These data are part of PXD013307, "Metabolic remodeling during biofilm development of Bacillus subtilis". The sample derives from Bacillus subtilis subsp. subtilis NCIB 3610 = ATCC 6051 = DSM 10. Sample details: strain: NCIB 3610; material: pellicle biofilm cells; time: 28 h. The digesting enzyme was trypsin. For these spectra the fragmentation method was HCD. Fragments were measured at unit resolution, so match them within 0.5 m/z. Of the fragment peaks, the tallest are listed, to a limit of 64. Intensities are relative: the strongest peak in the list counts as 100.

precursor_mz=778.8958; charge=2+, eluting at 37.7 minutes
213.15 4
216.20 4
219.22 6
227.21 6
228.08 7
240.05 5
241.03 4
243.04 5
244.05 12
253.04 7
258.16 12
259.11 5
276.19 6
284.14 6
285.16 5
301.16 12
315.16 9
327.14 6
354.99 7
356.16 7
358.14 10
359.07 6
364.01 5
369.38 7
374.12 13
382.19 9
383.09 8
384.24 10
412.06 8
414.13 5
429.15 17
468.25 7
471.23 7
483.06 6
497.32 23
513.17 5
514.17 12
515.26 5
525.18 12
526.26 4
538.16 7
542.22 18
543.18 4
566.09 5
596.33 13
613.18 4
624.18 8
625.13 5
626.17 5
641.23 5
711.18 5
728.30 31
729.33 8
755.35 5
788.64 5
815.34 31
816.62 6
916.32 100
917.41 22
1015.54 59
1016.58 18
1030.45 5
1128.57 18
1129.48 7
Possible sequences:
#1 AGWNLVTSPQEGAAR | confident
Mods: none; Chemical formula: C67H105N21O22; Mass error: +1.8 ppm; Protein match: N-acetyl-S-alkylcysteine sulfoxide monooxygenase (cmoJ, O34974); Protein positions: 121-135
Peak annotations:
213.15 4 n/a
216.20 4 n/a
219.22 6 n/a
227.21 6 n/a
228.08 7 y2-H2O
240.05 5 n/a
241.03 4 n/a
243.04 5 n/a
244.05 12 n/a
253.04 7 n/a
258.16 12 n/a
259.11 5 n/a
276.19 6 n/a
284.14 6 n/a
285.16 5 n/a
301.16 12 n/a
315.16 9 b3
327.14 6 n/a
354.99 7 n/a
356.16 7 n/a
358.14 10 n/a
359.07 6 n/a
364.01 5 n/a
369.38 7 n/a
374.12 13 y4
382.19 9 n/a
383.09 8 n/a
384.24 10 n/a
412.06 8 b4-NH3
414.13 5 n/a
429.15 17 b4
468.25 7 n/a
471.23 7 n/a
483.06 6 n/a
497.32 23 n/a
513.17 5 n/a
514.17 12 a5
515.26 5 n/a
525.18 12 b5-NH3
526.26 4 b5-NH3 13C
538.16 7 n/a
542.22 18 b5
543.18 4 b5 13C
566.09 5 n/a
596.33 13 n/a
613.18 4 n/a
624.18 8 b6-NH3
625.13 5 n/a
626.17 5 n/a
641.23 5 b6
711.18 5 n/a
728.30 31 y7
729.33 8 y7 13C
755.35 5 n/a
788.64 5 n/a
815.34 31 y8
816.62 6 n/a
916.32 100 y9
917.41 22 y9 13C
1015.54 59 y10
1016.58 18 y10 13C
1030.45 5 n/a
1128.57 18 y11
1129.48 7 y11 13C